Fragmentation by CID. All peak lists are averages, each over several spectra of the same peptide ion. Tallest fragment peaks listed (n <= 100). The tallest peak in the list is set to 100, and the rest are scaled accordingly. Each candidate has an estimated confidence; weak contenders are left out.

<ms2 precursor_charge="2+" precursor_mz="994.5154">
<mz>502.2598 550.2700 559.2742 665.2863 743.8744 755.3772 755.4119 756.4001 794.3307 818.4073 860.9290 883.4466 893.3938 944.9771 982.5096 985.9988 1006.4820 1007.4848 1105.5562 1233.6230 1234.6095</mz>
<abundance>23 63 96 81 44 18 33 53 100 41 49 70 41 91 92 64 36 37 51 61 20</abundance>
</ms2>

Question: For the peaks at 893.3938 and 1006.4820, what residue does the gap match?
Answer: The difference is 113.0882, which corresponds to leucine or isoleucine (L/I), residue mass 113.0841.

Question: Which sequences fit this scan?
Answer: VPASFGPVGAVLVEN[Deamidated]EHHK (confidence 99%)

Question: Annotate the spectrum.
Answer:
550.2700 → y_4
665.2863 → y_5
794.3307 → y_6
893.3938 → y_7
1006.4820 → y_8
1105.5562 → y_9
1233.6230 → y_11
743.8744 → y_14++
860.9290 → y_16++
944.9771 → y_18++
502.2598 → b_5
559.2742 → b_6
755.4119 → b_8
883.4466 → b_10
982.5096 → b_11
985.9988 → p-NH3++
1007.4848 → y_8 13C
1234.6095 → y_11 13C